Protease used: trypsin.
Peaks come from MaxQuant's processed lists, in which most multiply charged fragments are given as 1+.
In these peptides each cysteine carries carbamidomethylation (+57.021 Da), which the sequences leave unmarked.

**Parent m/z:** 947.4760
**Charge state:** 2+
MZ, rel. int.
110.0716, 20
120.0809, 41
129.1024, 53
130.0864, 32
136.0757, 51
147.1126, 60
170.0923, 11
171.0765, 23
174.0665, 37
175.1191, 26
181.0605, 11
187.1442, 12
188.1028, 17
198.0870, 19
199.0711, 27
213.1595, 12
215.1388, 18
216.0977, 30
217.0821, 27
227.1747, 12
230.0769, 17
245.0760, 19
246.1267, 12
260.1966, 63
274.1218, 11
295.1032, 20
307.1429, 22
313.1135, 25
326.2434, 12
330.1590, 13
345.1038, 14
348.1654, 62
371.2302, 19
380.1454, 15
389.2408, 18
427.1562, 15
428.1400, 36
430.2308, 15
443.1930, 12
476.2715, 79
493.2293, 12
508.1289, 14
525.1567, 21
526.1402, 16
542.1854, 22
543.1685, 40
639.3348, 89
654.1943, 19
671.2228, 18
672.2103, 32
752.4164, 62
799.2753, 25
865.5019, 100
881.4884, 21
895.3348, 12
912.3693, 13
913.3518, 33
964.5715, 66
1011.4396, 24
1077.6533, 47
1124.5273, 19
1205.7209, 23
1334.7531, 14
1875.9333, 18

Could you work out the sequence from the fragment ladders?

Precursor (2+) at m/z 947.4760: neutral mass 1892.937 Da.

With water plus a proton (19.018) as the starting point, the y ladder from the C-terminus reads:
y1 147.1126: +128.0948 = K
y2 260.1966: +113.0840 = L/I
y3 389.2408: +129.0442 = E
y4 476.2715: +87.0307 = S
y5 639.3348: +163.0633 = Y
y6 752.4164: +113.0816 = L/I
y7 865.5019: +113.0855 = L/I
y8 964.5715: +99.0696 = V
y9 1077.6533: +113.0818 = L/I
y10 1205.7209: +128.0676 = Q
y11 1334.7531: +129.0322 = E
Spacing between the final y ion and MH+: 559.19 = residues left unassigned

Result: [559.19 Da]EQLVLLYSELK, incomplete where a mass is shown. Leu and Ile weigh the same, so both are written L.

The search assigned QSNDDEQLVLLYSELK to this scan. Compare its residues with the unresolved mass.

QSNDD accounts for the 559.19 gap (calc. 559.187).
Calculated mass 1892.937 Da; observed 1892.937 Da.

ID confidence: 99%
Fragment annotation:
129.1024	y1-18
130.0864	y1-17
136.0757	imm(Y)
147.1126	y1
188.1028	a2
198.0870	b2-18
199.0711	b2-17
213.1595	internal LV
216.0977	b2
217.0821	internal SE
227.1747	internal LL
230.0769	internal ND
245.0760	internal DE
260.1966	y2
313.1135	b3-17
326.2434	internal LVL
345.1038	internal NDD
371.2302	y3-18
380.1454	internal YSE
389.2408	y3
427.1562	b4-18
428.1400	b4-17
476.2715	y4
493.2293	internal LYSE
542.1854	b5-18
543.1685	b5-17
639.3348	y5
671.2228	b6-18
672.2103	b6-17
752.4164	y6
865.5019	y7
912.3693	b8-18
913.3518	b8-17
964.5715	y8
1011.4396	b9-18
1077.6533	y9
1124.5273	b10-18
1205.7209	y10
1334.7531	y11